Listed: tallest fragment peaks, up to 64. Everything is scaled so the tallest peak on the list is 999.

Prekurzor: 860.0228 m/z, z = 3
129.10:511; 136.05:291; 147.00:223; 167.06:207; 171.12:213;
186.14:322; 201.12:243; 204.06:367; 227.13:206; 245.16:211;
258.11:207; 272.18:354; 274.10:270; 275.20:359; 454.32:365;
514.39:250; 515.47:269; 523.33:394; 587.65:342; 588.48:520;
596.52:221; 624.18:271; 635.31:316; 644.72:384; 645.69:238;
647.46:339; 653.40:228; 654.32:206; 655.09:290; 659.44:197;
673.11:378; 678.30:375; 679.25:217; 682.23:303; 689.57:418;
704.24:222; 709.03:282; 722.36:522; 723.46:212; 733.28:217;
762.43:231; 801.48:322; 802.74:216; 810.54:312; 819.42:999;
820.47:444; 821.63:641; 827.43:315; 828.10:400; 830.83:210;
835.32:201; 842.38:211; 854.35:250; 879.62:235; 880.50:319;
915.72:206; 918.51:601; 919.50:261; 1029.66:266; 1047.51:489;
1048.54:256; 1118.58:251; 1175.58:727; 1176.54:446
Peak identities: 147.00 y(1)+ +K | 275.20 y(2)+ +K | 647.46 y(6)+ | 762.43 y(7)+ +D | 819.42 y(8)+ +G | 918.51 y(9)+ +V | 1047.51 y(10)+ +E | 1118.58 y(11)+ +A | 1175.58 y(12)+ +G | 588.48 y(12)++ | 644.72 y(13)++ +L | 272.18 b(2)+ +RD | 830.83 b(14)++ | 171.12 b(3)-H3PO4++ | 454.32 b(4)-H3PO4+ | 635.31 b(5)-H2O+ | 722.36 b(6)-H3PO4+ | 129.10 a(1)+ or y(1)-H2O+ | 653.40 b(11)-H3PO4++ or b(5)+ | 827.43 precursor-H3PO4+++ | 854.35 precursor-H2O+++ | 723.46 b(6)-H3PO4+ isotope | 820.47 y(8)+ isotope | 919.50 y(9)+ isotope | 1048.54 y(10)+ isotope | 1176.54 y(12)+ isotope
Ranking:
1) RDS(ph)LTS(ph)PEDELGAEVGDEAGDKK, probability 65%
2) RDS(ph)LT(ph)SPEDELGAEVGDEAGDKK, probability 35%
Positional isomers that this scan does not fully resolve.
From protein: Protein FAM171A2 (FAM171A2, A8MVW0); Neutral mass: 2577.047 Da

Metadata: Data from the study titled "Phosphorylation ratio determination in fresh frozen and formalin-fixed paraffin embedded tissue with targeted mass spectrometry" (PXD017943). The sample is from Homo sapiens. Experimental condition: material: fresh frozen brain tissue; clinical group: normal brain. For these measurements the instrument was Orbitrap Fusion Lumos. The fragment scans are low resolution (about ±0.5 m/z).